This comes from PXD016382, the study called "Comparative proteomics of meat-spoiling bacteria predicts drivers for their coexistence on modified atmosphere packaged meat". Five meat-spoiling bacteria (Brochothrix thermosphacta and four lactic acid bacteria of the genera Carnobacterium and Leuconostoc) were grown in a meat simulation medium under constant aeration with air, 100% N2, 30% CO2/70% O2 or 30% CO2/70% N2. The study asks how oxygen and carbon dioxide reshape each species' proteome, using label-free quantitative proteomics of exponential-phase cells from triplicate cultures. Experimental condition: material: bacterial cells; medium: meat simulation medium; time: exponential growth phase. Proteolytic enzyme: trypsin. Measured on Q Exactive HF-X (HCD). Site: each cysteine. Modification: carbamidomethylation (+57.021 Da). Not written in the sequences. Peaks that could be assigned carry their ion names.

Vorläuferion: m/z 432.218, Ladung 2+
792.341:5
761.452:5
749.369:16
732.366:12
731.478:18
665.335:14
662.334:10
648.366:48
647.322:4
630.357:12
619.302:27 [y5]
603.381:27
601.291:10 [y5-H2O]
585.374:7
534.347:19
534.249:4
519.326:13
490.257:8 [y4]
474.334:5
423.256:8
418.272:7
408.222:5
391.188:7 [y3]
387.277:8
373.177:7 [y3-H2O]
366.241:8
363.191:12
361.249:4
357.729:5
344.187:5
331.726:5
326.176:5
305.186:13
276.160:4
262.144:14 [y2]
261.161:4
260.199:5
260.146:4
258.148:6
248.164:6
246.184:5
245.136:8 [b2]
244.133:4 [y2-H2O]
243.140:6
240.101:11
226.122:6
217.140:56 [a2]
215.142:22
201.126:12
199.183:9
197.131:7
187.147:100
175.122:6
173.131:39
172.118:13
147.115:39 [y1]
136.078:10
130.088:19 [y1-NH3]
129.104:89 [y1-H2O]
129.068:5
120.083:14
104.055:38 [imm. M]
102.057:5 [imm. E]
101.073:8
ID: MIEVEDK
Probability: 99%
PTMs: none
Elemental formula: C36H62N8O14S
Calculated mass: 862.4106 Da
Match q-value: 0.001
Protein's organism: Carnobacterium maltaromaticum
Likely co-fragmented peptide: TLETIGTK/2 at m/z 431.75, with 215.142 (b2); 248.164 (y2); 305.186 (y3); 344.187 (b3); 418.272 (y4); 648.366 (y6); 761.452 (y7)